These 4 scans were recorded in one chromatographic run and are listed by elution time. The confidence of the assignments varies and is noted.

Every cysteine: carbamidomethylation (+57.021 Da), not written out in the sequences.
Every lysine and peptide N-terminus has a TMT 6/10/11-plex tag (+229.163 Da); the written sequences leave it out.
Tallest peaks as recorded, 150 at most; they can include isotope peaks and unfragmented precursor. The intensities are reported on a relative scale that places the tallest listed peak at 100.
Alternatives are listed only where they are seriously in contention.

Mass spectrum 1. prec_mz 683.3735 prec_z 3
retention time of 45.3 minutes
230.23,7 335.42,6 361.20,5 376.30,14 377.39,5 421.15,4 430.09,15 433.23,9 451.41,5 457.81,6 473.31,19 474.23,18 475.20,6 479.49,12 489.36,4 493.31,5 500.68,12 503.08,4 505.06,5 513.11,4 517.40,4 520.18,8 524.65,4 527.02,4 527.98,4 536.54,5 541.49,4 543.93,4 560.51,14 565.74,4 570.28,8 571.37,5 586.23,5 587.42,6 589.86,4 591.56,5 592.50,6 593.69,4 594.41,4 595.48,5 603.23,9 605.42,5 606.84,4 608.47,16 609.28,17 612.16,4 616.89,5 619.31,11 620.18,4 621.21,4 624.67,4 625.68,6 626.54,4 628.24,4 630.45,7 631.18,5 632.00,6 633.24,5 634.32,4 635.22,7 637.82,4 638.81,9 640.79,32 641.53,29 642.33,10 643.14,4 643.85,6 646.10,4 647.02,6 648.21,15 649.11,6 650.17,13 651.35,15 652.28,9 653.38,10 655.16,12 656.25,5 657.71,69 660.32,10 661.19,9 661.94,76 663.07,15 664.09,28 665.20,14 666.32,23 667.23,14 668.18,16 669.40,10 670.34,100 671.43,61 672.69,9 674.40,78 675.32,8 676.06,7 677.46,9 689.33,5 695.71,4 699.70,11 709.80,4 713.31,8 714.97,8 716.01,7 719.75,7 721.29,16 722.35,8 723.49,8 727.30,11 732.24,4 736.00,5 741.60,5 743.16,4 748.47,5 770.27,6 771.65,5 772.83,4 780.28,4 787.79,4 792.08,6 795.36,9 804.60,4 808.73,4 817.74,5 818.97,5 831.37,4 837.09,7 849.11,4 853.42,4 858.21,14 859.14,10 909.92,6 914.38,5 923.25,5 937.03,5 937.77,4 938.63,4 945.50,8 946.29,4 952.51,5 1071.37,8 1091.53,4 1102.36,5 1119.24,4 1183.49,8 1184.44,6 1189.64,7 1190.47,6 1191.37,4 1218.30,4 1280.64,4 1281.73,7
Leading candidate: MLPVPPPEVHASM(ox)QLR with an M+1 precursor (confidence 0.99)
Calculated mass: 2046.0957 Da
Species: Mus musculus
Measured neutral mass: 2047.099 Da (M+1 peak)
Order not shown by the fragments: L2-V4, P7-E8, S12-R16
Ions assigned:
361.20: b1
479.49: y8++
640.79: y11++
650.17: y5
664.09: b10++
670.34: b4
699.70: b11++
721.29: y6
722.35: y6 isotope
858.21: y7
1183.49: y10
1184.44: y10 isotope
1189.64: b9
1190.47: b9 isotope
1280.64: y11

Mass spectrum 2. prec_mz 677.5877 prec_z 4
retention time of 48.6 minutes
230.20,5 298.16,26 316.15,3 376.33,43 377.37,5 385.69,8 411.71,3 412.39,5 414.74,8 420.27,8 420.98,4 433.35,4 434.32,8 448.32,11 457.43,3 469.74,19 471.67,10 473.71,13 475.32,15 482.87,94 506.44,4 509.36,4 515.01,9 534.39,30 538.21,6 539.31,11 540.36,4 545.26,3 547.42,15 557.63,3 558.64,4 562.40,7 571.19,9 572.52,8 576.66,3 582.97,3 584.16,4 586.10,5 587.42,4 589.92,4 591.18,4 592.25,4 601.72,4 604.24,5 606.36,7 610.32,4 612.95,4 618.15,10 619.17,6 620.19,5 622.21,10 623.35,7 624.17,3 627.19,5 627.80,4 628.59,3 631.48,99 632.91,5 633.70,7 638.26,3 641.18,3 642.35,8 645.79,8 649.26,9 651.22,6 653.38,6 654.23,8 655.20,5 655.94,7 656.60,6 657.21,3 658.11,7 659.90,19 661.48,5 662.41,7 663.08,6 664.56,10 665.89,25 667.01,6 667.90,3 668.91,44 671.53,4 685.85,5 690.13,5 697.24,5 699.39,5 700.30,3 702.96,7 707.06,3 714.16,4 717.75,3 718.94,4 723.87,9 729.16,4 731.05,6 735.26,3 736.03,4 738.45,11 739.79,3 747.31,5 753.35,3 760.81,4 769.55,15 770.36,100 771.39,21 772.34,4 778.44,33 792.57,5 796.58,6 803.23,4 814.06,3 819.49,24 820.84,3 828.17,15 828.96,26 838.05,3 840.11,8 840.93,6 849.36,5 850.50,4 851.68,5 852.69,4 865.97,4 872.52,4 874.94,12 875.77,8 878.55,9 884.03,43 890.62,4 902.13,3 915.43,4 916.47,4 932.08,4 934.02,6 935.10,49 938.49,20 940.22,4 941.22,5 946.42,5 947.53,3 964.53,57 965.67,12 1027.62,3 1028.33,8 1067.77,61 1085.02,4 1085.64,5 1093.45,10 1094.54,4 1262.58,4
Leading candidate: EPENEISSDCNHLLWNYK with an M+1 precursor (confidence 0.65)
Measured neutral mass: 2706.322 Da (M+1 peak)
Ions assigned:
376.33: y1
377.37: y1 isotope
539.31: y2
540.36: y2 isotope
653.38: y3
699.39: b4

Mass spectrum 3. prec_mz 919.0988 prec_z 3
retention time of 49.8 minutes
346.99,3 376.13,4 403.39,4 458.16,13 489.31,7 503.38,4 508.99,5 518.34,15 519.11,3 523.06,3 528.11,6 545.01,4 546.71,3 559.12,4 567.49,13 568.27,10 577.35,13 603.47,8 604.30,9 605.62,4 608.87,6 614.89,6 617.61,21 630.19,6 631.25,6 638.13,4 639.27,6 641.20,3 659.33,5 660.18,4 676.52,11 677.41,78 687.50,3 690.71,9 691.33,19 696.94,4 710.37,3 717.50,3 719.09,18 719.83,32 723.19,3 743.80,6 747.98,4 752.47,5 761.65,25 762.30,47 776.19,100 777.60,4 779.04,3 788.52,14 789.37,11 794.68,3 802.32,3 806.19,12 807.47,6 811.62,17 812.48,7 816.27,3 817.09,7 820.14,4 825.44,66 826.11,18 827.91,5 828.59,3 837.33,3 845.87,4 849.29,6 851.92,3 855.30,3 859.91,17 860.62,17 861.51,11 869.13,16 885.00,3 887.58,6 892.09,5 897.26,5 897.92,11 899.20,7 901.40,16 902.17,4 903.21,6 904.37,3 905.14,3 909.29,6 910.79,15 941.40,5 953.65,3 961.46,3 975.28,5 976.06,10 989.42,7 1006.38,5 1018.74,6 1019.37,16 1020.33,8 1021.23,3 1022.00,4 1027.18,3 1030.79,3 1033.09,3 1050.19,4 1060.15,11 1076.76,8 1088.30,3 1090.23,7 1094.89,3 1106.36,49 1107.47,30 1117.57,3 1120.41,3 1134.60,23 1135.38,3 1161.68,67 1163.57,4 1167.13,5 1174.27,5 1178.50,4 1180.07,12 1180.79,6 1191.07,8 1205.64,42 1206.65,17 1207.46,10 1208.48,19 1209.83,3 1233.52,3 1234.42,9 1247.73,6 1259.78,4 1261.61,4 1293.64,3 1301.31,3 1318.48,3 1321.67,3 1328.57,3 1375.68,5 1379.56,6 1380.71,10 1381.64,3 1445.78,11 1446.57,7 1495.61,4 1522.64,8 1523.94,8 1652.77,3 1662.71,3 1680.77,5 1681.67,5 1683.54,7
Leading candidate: YMN(deam)GHSDVVM(ox)GLVSVNSDDLNSR (confidence 0.95)
Calculated mass: 2754.2792 Da
Mass error: -1.7 ppm
Species: Mus musculus
Measured neutral mass: 2754.275 Da
Order not shown by the fragments: Y1-N3, G4-D7, G11-L12, V15-N16, S17-D18, N21-R23
Ions assigned:
376.13: y3
489.31: y4
518.34: b7++
603.47: y11++
604.30: y5
617.61: b9++
639.27: b3
690.71: b10++
719.09: y6 or b11++
762.30: y14++
776.19: b12++
788.52: y22+++ or y7-H2O
806.19: y7
811.62: y15++
825.44: b13++
859.91: b14-H2O++
869.13: b14++
1019.37: y9
1020.33: y9 isotope
1106.36: y10
1107.47: y10 isotope
1205.64: y11
1206.65: y11 isotope
1233.52: b9
1375.68: y13
1380.71: b10
1381.64: b10 isotope
1522.64: y14

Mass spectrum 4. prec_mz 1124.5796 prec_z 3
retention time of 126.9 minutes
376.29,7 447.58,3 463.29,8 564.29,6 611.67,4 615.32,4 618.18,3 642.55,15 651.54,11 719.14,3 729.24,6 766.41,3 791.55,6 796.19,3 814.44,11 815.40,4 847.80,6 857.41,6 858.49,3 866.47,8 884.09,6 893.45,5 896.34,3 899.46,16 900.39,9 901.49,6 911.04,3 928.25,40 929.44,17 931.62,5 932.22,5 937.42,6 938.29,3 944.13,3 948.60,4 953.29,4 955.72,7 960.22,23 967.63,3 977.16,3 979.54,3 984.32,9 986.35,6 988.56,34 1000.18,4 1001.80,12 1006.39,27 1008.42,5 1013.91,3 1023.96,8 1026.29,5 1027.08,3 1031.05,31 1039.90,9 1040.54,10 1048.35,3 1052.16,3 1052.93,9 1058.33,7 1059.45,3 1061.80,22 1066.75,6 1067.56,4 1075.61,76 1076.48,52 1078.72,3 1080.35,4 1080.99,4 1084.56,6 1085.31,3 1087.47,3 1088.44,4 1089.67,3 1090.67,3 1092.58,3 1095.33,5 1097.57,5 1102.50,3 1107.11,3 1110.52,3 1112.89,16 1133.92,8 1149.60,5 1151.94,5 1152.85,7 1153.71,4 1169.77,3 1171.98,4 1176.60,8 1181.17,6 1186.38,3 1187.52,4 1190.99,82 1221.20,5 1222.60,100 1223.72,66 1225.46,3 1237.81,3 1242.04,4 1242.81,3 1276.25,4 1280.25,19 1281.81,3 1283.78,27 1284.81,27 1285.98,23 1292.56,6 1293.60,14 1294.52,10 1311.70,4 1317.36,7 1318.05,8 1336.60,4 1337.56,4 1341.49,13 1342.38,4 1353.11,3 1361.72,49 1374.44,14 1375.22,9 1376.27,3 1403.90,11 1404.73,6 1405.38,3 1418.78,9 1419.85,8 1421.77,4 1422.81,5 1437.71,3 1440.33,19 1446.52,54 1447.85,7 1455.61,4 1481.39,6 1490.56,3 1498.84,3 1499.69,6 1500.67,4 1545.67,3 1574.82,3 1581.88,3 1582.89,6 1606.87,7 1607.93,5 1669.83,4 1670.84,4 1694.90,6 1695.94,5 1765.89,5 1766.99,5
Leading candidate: ECVTFAADVPVYIAGQQAFFNYSTSK (confidence 0.90)
Calculated mass: 3370.6950 Da
Mass error: +6.5 ppm
Species: Mus musculus
Measured neutral mass: 3370.717 Da
Order not shown by the fragments: E1-F5, D8-V11, Y12-I13, G15-Q16, A18-N21, Y22-S23
Ions assigned:
376.29: y1
463.29: y2
564.29: y3
651.54: y4 or b10-H2O++
814.44: y5
815.40: y5 isotope
866.47: b5
937.42: b6
938.29: b6 isotope
1008.42: b7
1031.05: b17-H2O++
1039.90: b17++
1222.60: y8 or b9
1293.60: y9
1294.52: y9 isotope
1418.78: b11
1419.85: b11 isotope
1421.77: y10
1446.52: b24-H2O++
1606.87: y12
1607.93: y12 isotope
1694.90: b13
1695.94: b13 isotope
1765.89: b14
1766.99: b14 isotope

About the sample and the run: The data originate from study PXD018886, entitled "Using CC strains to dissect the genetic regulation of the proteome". The sample under study is from Mus musculus. Sample details: material: liver; strain: Collaborative Cross inbred strains (mixed); mixed: 10 Collaborative Cross mice of both sexes plus pooled reference channel. Digestion: trypsin. Setup: Orbitrap Fusion Lumos, CID. MS2 resolution: low (0.5 m/z tolerance).